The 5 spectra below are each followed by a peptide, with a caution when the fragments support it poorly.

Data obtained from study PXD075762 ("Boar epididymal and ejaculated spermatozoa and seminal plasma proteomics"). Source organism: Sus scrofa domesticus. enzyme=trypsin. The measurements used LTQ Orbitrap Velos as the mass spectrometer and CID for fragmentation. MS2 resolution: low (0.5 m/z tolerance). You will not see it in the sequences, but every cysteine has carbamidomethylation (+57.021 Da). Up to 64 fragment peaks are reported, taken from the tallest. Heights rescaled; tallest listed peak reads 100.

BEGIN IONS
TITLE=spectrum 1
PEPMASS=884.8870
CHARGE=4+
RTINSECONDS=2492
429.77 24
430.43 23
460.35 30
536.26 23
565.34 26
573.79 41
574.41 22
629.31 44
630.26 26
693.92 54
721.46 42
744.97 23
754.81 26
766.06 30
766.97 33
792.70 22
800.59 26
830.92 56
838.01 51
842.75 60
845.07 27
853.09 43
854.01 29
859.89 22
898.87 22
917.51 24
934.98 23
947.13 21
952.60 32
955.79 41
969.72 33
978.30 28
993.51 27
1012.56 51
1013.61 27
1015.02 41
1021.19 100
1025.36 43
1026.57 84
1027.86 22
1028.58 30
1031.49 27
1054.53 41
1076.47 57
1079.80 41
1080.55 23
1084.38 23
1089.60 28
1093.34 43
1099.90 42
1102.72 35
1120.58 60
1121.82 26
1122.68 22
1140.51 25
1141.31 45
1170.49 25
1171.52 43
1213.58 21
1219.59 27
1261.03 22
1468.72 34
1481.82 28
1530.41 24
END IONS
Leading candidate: GLAEGDHGFHVHQFGDNTQ[Deamidated]GCTSAGPHFNPESK [likely, 70%]; alternatively GLAEGDHGFHVHQFGDN[Deamidated]TQGCTSAGPHFNPESK [long shot, 20%]
The peaks do not settle the modification site.
Source protein: Superoxide dismutase [Cu-Zn] (SOD1, P04178) | Taxon: Sus scrofa | Measured neutral mass: 3535.519 Da
Peak assignments under the best match:
y7²⁺: 429.77
y4: 460.35
y16³⁺: 573.79
y5: 574.41
b12²⁺: 629.31
y6: 721.46
y14²⁺: 744.97
b14²⁺: 766.97
b24³⁺: 842.75
b16²⁺: 853.09
y16²⁺: 859.89
y8: 955.79
y9: 1012.56
y9 13C: 1013.61
b19²⁺: 1025.36
b29³⁺: 1026.57
y20²⁺: 1076.47
b11: 1120.58
y21²⁺: 1140.51
y11: 1170.49
b29-H2O²⁺: 1530.41

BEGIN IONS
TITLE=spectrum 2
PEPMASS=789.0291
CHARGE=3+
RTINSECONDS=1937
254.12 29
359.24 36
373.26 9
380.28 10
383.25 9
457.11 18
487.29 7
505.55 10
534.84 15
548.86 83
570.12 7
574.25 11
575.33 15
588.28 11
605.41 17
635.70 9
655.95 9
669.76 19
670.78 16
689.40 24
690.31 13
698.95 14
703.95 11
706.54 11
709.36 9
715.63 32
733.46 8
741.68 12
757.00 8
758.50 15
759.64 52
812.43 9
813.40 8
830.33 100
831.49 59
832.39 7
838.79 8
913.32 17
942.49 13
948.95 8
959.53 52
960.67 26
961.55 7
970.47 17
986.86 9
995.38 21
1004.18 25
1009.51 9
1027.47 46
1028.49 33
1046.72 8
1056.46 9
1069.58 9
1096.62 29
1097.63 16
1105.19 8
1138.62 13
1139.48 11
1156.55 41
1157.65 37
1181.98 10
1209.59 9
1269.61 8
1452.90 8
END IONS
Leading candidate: RPFWQDEHIEGGHSNTDRPS [near certain, 99%]
Monoisotopic mass: 2364.0632 Da | Source protein: Amine oxidase (IL4I1, A0A8D0TQD1) | Taxon: Sus scrofa | Measured neutral mass: 2364.065 Da
Peak assignments:
b2: 254.12
y3: 359.24
a3: 373.26
b3-H2O: 383.25
b8²⁺: 548.86
y5: 575.33
b9²⁺: 605.41
y12²⁺: 635.70
y17³⁺: 655.95
b10²⁺ or b17³⁺: 669.76
y6: 689.40
y6 13C: 690.31
y13²⁺: 703.95
b6-H2O: 812.43
b14²⁺: 838.79
y8: 913.32
b7-NH3: 942.49
b7: 959.53
b7 13C: 960.67
y9: 970.47
b17²⁺: 1004.18
y10-H2O: 1009.51
y10: 1027.47
y10 13C: 1028.49
y18²⁺: 1056.46
b8: 1096.62
b8 13C: 1097.63
y19²⁺: 1105.19
y11: 1156.55
y11 13C: 1157.65
b9: 1209.59
y12: 1269.61
b12: 1452.90

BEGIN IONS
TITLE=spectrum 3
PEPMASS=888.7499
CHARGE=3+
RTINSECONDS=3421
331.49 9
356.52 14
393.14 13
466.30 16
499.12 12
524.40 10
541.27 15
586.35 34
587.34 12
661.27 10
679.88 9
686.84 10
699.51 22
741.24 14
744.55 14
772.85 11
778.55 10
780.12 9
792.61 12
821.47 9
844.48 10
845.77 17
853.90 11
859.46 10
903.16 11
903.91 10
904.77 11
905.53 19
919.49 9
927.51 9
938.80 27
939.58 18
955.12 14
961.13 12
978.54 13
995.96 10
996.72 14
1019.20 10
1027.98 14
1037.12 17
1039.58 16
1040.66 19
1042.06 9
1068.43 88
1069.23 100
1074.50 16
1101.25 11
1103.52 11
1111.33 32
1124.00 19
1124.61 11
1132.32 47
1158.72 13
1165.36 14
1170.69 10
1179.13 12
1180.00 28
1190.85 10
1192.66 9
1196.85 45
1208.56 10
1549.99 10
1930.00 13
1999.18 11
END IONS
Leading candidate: TGIEQGSDAGYLSESQKFGELAM[Oxidation]TK selected as M+1 [likely, 65%]; alternatively TGIEQGSDAGYLSESQ[Deamidated]KFGELAM[Oxidation]TK [long shot, 15%]
Deamidation and a 13C precursor both add about 1 Da.
Measured neutral mass: 2663.228 Da (M+1 peak)
Peak assignments under the best match:
y4: 466.30
b6: 586.35
b6 13C: 587.34
b9: 859.46
y16²⁺: 903.16
y17²⁺: 938.80
b19²⁺: 978.54
y18²⁺: 995.96
y19²⁺: 1039.58
y9: 1040.66
y20²⁺: 1068.43
y21²⁺: 1132.32
b12: 1192.66
y22²⁺: 1196.85
b23²⁺: 1208.56

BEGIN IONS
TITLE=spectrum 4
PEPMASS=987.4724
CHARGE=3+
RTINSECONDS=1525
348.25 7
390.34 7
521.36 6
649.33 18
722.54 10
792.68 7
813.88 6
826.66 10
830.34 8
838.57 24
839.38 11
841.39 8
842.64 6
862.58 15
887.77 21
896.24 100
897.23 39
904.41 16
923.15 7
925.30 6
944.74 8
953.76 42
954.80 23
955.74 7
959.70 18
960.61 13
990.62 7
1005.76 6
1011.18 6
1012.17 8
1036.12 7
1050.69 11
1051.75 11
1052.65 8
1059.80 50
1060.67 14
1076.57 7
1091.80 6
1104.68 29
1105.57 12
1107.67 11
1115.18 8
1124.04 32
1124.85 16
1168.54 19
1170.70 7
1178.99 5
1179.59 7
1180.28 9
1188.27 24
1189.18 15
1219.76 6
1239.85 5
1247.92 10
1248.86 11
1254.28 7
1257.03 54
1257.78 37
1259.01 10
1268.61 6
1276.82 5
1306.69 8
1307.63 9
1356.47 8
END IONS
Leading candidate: TM[Oxidation]VVHEKPDDLGRGGNEESTKTGNAGSR selected as M+2 [toss-up, 50%]; alternatively TM[Oxidation]VVHEKPDDLGRGGN[Deamidated]EESTKTGNAGSR selected as M+1 [long shot, 35%]
Deamidation and a 13C precursor both add about 1 Da.
Source protein: Superoxide dismutase [Cu-Zn] (SOD1, P04178) | Taxon: Sus scrofa | Measured neutral mass: 2959.395 Da (M+2 peak)
Peak assignments under the best match:
b3: 348.25
y4: 390.34
y17-H2O²⁺: 830.34
b7: 841.39
y18²⁺: 896.24
y26³⁺: 904.41
y19²⁺: 953.76
y20²⁺: 1011.18
y21-H2O²⁺: 1050.69
y21²⁺: 1059.80
y11: 1107.67
y22²⁺: 1124.04
b10: 1168.54
y23²⁺: 1188.27
y24²⁺: 1257.03

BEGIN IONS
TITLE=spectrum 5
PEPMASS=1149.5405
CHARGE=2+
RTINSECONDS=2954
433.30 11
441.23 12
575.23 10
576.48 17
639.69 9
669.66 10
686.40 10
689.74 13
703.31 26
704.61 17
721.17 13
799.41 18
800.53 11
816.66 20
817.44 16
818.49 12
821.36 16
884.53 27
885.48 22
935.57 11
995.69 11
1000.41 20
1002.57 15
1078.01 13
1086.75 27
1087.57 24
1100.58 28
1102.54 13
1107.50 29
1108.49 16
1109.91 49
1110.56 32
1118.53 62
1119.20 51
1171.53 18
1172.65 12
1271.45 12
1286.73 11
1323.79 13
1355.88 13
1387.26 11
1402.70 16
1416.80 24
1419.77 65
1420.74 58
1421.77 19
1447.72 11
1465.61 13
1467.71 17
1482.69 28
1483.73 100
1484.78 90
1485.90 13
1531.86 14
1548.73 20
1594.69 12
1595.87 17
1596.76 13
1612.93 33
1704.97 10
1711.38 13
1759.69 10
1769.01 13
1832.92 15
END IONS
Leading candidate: IPSAVGYQPTLATDM[Dioxidation]GTMQER [toss-up, 40%]
Measured neutral mass: 2297.066 Da
Peak assignments:
b8-NH3: 799.41
b8-NH3 13C: 800.53
b8: 816.66
y7: 884.53
y9: 1100.58
y10: 1171.53
y10 13C: 1172.65
y13: 1482.69